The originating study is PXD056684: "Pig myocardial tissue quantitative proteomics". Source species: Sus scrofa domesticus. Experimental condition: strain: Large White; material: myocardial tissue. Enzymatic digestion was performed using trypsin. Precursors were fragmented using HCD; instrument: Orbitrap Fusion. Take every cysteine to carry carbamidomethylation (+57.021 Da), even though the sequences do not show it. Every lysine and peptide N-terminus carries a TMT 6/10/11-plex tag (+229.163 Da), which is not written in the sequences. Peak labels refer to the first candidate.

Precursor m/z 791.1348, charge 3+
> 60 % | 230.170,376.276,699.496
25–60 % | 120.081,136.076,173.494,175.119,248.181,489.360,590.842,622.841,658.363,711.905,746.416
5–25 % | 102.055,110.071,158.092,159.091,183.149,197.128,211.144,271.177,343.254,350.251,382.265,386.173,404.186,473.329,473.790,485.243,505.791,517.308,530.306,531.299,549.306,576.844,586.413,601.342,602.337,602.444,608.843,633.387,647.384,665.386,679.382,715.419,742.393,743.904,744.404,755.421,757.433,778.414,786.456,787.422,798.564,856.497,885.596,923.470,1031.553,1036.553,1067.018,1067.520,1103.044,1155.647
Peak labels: [(376.276, "y1 +K"), (489.360, "y2 +L"), (602.444, "y3 +L"), (699.496, "y4 +P"), (350.251, "y4++"), (798.564, "y5 +V"), (885.596, "y6 +S"), (505.791, "b4++"), (549.306, "b5++ +S"), (622.841, "b6++ +F"), (679.382, "b7++ +I"), (743.904, "b8++ +E"), (787.422, "b9++ +S"), (778.414, "b9-H2O++"), (102.055, "immonium E"), (120.081, "immonium F"), (230.170, "whole tag"), (744.404, "b8++ M+1")]
Ranking: {"KM[Oxidation]FESFIESVPLLK": "firm"}
Elemental formula: C103[13C]12H186N19[15N]3O28S | Calculated mass: 2370.3841 Da | Mass error: -0.7 ppm | Share of listed intensity explained: 41% | Bond coverage: 10 of 13 | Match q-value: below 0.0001 | Observed mass: 2370.383 Da | Order not fixed by the main ion series: K1-E4